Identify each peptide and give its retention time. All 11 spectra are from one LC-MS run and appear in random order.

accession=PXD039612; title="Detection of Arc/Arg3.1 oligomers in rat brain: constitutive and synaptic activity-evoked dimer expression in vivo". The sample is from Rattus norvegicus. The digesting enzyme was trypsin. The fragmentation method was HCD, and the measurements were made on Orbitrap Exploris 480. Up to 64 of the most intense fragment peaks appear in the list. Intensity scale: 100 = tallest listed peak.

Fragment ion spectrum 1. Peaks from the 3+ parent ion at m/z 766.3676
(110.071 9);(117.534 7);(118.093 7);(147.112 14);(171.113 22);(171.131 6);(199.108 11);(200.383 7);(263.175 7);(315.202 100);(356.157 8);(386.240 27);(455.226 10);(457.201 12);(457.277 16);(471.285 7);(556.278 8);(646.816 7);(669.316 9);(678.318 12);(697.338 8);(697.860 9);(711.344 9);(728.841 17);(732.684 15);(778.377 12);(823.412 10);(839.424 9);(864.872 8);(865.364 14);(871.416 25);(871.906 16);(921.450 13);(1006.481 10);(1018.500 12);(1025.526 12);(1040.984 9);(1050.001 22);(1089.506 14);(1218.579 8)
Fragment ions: 147.11: y1 +K, 315.20: y3 +PA, 386.24: y4 +A, 457.28: y5 +A, 1218.58: y11, 678.32: y12²⁺ +H, 728.84: y13²⁺ +T, 778.38: y14²⁺ +V, 871.42: y15²⁺ +W, 1006.48: y18²⁺ +GNV, 1050.00: y19²⁺ +S, 732.68: y20³⁺ +P, 199.11: b2 +TP, 457.20: b5 +SGN, 556.28: b6 +V, 669.32: b12²⁺, 1025.53: y10-CH4SO, 1040.98: y19-H2O²⁺, 823.41: b8-H2O, 171.11: a2, 356.16: int(PSGN), 455.23: int(PSGNV), 110.07: Imm-H
Possible peptides: {"TPSGNVWVTHEEM[Oxidation]ENLAAPAK": 0.99}
Recorded at 48.9 min

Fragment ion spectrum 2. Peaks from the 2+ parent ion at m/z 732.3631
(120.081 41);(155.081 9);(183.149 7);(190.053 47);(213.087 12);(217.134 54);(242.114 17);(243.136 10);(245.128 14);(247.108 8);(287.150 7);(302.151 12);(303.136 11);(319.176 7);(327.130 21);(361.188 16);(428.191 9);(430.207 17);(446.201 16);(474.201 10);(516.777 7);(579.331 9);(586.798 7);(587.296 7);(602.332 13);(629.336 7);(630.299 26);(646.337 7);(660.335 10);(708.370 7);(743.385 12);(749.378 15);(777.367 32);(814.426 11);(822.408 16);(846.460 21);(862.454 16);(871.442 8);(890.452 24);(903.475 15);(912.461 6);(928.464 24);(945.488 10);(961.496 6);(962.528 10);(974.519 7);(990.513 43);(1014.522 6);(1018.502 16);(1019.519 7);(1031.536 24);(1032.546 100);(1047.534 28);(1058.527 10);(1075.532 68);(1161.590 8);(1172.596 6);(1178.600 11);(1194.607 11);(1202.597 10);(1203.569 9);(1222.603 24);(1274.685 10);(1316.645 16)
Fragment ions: 579.33: y5, 708.37: y6 +E, 822.41: y7 +N, 1032.55: y9 +PL, 516.78: y9²⁺, 1161.59: y10 +E, 1274.69: y11 +L, 190.05: b1 +[Acetyl]-M[Oxidation], 303.14: b2 +L, 1202.60: b10, 245.13: y2-NH3, 1014.52: y9-H2O, 629.34: y11-NH3²⁺, 120.08: Imm-F
Possible peptides: {"[Acetyl]-M[Oxidation]LEPLNEGFLSR": 0.99}
Recorded at 96.6 min

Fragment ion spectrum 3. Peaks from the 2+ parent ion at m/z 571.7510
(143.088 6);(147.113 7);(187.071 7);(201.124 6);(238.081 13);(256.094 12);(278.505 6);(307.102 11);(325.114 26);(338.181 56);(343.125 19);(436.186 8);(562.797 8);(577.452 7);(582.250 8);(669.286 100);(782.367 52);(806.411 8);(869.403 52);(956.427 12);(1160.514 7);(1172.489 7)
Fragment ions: 338.18: y2 +YR, 582.25: y4 +ED, 669.29: y5 +S, 782.37: y6 +L, 869.40: y7 +S, 956.43: y8 +S, 187.07: b2 +[Acetyl]-GS, 436.19: y3-NH3, 256.09: b3-H2O, 343.13: b4-H2O, 201.12: int(SL)
Possible peptides: {"[Acetyl]-GSSSLSEDYR": 0.99}
Recorded at 37.8 min

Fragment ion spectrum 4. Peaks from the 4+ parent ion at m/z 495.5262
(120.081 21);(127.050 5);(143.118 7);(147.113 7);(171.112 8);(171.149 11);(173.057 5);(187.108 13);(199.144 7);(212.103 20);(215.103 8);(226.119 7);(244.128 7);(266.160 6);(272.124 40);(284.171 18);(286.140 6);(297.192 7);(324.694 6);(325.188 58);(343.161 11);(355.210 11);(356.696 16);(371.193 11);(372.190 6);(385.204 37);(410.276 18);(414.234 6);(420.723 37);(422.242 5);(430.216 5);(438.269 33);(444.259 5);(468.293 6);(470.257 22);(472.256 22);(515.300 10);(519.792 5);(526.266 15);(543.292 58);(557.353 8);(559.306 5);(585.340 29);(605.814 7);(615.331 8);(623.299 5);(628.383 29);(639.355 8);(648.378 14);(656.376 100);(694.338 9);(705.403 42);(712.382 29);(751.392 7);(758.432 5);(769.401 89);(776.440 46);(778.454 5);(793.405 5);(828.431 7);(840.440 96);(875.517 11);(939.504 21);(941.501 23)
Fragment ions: 147.11: y1 +K, 284.17: y2 +H, 355.21: y3 +A, 468.29: y4 +L, 615.33: y5 +M[Oxidation], 712.38: y6 +P, 356.70: y6²⁺, 769.40: y7 +G, 385.20: y7²⁺, 840.44: y8 +A, 420.72: y8²⁺, 939.50: y9 +V, 470.26: y9²⁺, 519.79: y10²⁺ +V, 605.81: y12²⁺ +GD, 325.19: b3 +IPN, 438.27: b4 +I, 585.34: b5 +F, 656.38: b6 +A, 941.50: b9 +IGD, 266.16: y2-H2O, 648.38: y6-CH4SO, 324.69: y6-CH4SO²⁺, 705.40: y7-CH4SO, 776.44: y8-CH4SO, 639.36: b6-NH3, 297.19: a3, 410.28: a4, 628.38: a6, 143.12: int(IG-CO), 171.11: int(IG), 171.15: int(VV-CO), 173.06: int(GD), 187.11: int(DV-CO), 199.14: int(VV), 212.10: int(PN), 215.10: int(DV), 226.12: int(AGP), 272.12: int(GDV), 286.14: int(IGD), 371.19: int(GDVV), 472.26: int(PNIF), 543.29: int(PNIFA), 120.08: Imm-F
Possible peptides: {"IPNIFAIGDVVAGPM[Oxidation]LAHK": 0.99}
Recorded at 94.7 min

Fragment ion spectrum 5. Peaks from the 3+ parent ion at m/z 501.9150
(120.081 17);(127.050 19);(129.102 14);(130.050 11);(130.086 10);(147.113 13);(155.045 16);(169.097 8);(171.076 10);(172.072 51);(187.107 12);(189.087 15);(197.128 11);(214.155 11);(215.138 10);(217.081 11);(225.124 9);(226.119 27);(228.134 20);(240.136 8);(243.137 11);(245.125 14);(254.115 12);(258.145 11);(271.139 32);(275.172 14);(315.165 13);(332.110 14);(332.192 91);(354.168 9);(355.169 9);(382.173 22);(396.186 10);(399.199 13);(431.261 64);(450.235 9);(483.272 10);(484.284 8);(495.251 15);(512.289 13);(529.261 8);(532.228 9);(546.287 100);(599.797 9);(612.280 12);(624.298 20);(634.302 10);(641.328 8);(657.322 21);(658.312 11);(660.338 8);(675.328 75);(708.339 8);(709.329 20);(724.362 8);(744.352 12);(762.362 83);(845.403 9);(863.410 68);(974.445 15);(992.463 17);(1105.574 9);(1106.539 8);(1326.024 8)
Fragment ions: 147.11: y1 +K, 275.17: y2 +Q, 332.19: y3 +G, 431.26: y4 +V, 546.29: y5 +D, 675.33: y6 +E, 762.36: y7 +S, 863.41: y8 +T, 992.46: y9 +E, 172.07: b2 +GN, 271.14: b3 +V, 399.20: b4 +Q, 641.33: b6 +LE, 129.10: y1-H2O, 130.09: y1-NH3, 258.15: y2-NH3, 315.17: y3-NH3, 529.26: y5-NH3, 657.32: y6-H2O, 744.35: y7-H2O, 845.40: y8-H2O, 974.45: y9-H2O, 155.05: b2-NH3, 254.12: b3-NH3, 382.17: b4-NH3, 495.25: b5-NH3, 624.30: b6-NH3, 724.36: b7-H2O, 171.08: int(TS-H2O), 189.09: int(TS), 217.08: int(SE), 228.13: int(VQ), 332.11: int(SED)
Possible peptides: {"GNVQLETSEDVGQK": 0.99}
Recorded at 27.7 min

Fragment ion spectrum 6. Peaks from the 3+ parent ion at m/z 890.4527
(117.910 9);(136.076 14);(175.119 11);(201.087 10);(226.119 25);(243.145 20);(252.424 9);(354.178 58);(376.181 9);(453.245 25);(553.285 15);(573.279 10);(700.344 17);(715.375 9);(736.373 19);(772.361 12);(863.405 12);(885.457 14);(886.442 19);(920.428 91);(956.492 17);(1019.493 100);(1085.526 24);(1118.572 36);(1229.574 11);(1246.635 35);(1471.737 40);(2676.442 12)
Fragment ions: 175.12: y1 +R, 700.34: y5, 863.41: y6 +Y, 920.43: y7 +G, 1019.49: y8 +V, 1118.57: y9 +V, 1246.64: y10 +Q, 1471.74: y12 +PQ, 736.37: y12²⁺, 201.09: b2 +EA, 772.36: b7, 885.46: b8 +L, 956.49: b9 +A, 1085.53: b10 +E, 226.12: int(PQ), 354.18: int(PQQ), 453.25: int(PQQV), 136.08: Imm-Y
Possible peptides: {"EALAQC[Carbamidomethyl]VLAEIPQQVVGYFNTYR": 0.99}
Recorded at 116.3 min

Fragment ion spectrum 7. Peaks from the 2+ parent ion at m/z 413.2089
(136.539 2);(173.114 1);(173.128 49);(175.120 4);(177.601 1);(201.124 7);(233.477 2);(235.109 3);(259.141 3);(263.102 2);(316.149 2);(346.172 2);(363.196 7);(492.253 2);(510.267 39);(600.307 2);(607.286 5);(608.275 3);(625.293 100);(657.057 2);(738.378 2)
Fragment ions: 175.12: y1 +R, 363.20: y3 +ST, 510.27: y4 +F, 625.29: y5 +D, 738.38: y6 +L, 201.12: b2 +SL, 316.15: b3 +D, 259.14: y2-NH3, 346.17: y3-NH3, 492.25: y4-H2O, 607.29: y5-H2O, 608.28: y5-NH3, 173.13: a2, 235.11: int(FS), 263.10: int(DF)
Possible peptides: {"SLDFSTR": 0.99}
Recorded at 30.9 min

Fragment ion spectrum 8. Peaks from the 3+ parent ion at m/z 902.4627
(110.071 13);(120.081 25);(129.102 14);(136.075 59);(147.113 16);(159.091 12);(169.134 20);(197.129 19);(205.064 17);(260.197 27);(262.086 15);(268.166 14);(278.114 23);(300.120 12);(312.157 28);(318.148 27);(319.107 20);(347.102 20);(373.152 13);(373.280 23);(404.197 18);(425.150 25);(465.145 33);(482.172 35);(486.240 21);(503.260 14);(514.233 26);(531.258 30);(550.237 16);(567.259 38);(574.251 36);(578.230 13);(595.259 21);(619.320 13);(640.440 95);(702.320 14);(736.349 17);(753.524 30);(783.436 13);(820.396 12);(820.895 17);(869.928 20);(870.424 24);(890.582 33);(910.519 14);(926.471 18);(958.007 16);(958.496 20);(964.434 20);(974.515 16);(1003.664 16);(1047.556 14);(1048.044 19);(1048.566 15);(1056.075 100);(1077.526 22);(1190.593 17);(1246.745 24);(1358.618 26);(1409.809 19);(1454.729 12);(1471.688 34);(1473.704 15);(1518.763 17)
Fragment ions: 147.11: y1 +K, 260.20: y2 +L, 373.28: y3 +I, 640.44: y6 +PAV, 753.52: y7 +L, 890.58: y8 +H, 1003.66: y9 +L, 1246.75: y11 +NE, 1409.81: y12 +Y, 958.01: y16²⁺, 1056.08: y18²⁺ +PV, 278.11: b2 +YN, 425.15: b3 +M[Oxidation], 482.17: b4 +G, 595.26: b5 +L, 129.10: y1-H2O, 1047.56: y18-NH3²⁺, 465.15: b4-NH3, 531.26: b5-CH4SO, 578.23: b5-NH3, 567.26: a5, 169.13: int(PV-CO), 197.13: int(PV), 205.06: int(M[Oxidation]G), 262.09: int(NM[Oxidation]), 268.17: int(GLP), 312.16: int(PVD), 318.15: int(M[Oxidation]GL), 319.11: int(NM[Oxidation]G), 574.25: int(PVDFD), 110.07: Imm-H, 120.08: Imm-F, 136.08: Imm-Y
Possible peptides: {"YNM[Oxidation]GLPVDFDQYNELHLPAVILK": 0.99}
Recorded at 103.9 min

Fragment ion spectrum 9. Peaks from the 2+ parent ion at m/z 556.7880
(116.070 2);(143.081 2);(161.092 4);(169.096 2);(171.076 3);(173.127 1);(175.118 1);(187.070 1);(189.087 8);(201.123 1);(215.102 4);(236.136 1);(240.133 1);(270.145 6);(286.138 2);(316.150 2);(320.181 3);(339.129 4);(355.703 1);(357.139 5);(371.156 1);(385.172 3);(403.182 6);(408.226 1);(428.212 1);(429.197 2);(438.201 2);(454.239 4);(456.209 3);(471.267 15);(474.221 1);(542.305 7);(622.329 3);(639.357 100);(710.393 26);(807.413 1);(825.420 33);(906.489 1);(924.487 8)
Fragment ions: 175.12: y1 +R, 471.27: y5, 542.31: y6 +A, 639.36: y7 +P, 320.18: y7²⁺, 710.39: y8 +A, 355.70: y8²⁺, 825.42: y9 +D, 924.49: y10 +V, 189.09: b2 +ST, 403.18: b4 +VD, 474.22: b5 +A, 454.24: y5-NH3, 622.33: y7-NH3, 807.41: y9-H2O, 171.08: b2-H2O, 270.15: b3-H2O, 385.17: b4-H2O, 456.21: b5-H2O, 161.09: a2, 143.08: int(AA), 169.10: int(AP), 173.13: int(TV-CO), 187.07: int(DA), 201.12: int(TV), 215.10: int(VD), 240.13: int(APA), 286.14: int(VDA), 316.15: int(TVD), 408.23: int(PAPAA)
Possible peptides: {"STVDAPAPAAGR": 0.99}
Recorded at 19.2 min

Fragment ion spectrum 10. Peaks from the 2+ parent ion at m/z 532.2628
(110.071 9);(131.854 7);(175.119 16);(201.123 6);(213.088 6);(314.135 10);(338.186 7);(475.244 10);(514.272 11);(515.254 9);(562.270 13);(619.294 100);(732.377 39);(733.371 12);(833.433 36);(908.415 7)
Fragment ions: 175.12: y1 +R, 338.19: y2 +Y, 475.24: y3 +H, 562.27: y4 +S, 619.29: y5 +G, 732.38: y6 +L, 833.43: y7 +T, 213.09: b2-H2O, 314.14: b3-H2O, 110.07: Imm-H
Possible peptides: {"ETTLGSHYR": 0.99}
Recorded at 17.2 min

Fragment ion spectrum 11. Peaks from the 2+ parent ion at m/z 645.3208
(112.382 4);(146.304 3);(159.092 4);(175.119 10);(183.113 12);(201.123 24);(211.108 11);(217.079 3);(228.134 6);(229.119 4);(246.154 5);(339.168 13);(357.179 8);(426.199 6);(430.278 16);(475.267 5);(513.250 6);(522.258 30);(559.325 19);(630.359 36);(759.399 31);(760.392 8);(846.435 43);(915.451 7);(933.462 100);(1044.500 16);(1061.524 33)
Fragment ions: 175.12: y1 +R, 246.15: y2 +A, 430.28: y4 +AL, 559.33: y5 +E, 630.36: y6 +A, 759.40: y7 +E, 846.44: y8 +S, 933.46: y9 +S, 1061.52: y10 +Q, 229.12: b2 +EV, 357.18: b3 +Q, 1044.50: b10, 915.45: y9-H2O, 522.26: y10-H2O²⁺, 211.11: b2-H2O, 339.17: b3-H2O, 426.20: b4-H2O, 201.12: a2, 228.13: int(VQ)
Possible peptides: {"EVQSSEAEALAR": 0.99}
Recorded at 27.8 min